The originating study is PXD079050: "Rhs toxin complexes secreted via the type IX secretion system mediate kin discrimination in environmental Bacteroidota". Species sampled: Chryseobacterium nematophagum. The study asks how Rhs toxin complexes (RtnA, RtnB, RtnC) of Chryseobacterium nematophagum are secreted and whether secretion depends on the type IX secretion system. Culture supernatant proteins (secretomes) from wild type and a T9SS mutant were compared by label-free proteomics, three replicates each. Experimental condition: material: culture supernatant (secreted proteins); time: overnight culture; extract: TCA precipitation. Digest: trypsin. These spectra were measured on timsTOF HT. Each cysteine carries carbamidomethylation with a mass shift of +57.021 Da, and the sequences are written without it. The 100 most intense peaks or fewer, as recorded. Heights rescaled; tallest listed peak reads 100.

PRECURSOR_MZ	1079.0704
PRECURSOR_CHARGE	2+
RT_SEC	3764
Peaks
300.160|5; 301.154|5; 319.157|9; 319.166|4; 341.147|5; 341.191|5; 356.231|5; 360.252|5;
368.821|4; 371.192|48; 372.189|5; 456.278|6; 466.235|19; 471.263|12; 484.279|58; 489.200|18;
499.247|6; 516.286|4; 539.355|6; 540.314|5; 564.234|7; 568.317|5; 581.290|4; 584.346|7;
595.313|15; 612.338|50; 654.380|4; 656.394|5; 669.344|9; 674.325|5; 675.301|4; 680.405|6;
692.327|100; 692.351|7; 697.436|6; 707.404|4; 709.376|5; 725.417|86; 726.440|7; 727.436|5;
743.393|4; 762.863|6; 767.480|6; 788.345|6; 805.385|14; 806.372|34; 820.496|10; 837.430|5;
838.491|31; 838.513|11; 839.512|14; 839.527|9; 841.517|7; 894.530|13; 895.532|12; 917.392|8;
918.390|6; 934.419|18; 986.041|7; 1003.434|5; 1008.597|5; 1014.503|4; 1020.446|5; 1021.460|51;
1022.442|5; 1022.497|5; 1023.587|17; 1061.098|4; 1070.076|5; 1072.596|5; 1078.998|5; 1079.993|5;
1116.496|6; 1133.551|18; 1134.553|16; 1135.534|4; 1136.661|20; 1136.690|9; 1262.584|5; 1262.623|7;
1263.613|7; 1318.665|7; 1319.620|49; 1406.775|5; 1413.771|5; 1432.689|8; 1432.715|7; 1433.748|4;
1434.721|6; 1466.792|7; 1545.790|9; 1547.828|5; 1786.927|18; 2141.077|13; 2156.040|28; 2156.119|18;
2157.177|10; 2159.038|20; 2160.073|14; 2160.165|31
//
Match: DAIALQILGQISQNPEFN(deam)GK
ID confidence: highly likely, 95%
Calculated mass: 2156.1113 Da | Explained intensity: 57% | Order not fixed by the main ion series: D1-A2, P15-E16, N18-K20
Peak labels: 300.16 (b3), 301.15 (y3-H2O), 319.16 (y3), 341.15 (internal NPE), 371.19 (b4), 466.24 (y4), 484.28 (b5), 489.20 (internal PEFN(deam)), 584.35 (a6), 595.31 (b6-NH3), 612.34 (b6), 674.33 (y6-H2O), 675.30 (y6-NH3), 692.33 (y6), 707.40 (b7-H2O), 725.42 (b7), 788.35 (y7-H2O), 806.37 (y7), 820.50 (b8-H2O), 837.43 (y15^2+), 838.51 (b8), 917.39 (y8-NH3), 918.39 (y8-NH3 isotope), 934.42 (y8), 986.04 (y18^2+), 1003.43 (y9-H2O), 1021.46 (y9), 1023.59 (b10), 1070.08 (precursor-H2O^2+), 1136.66 (b11), 1262.58 (y11), 1319.62 (y12), 1432.72 (y13), 1545.79 (y14), 1786.93 (y16)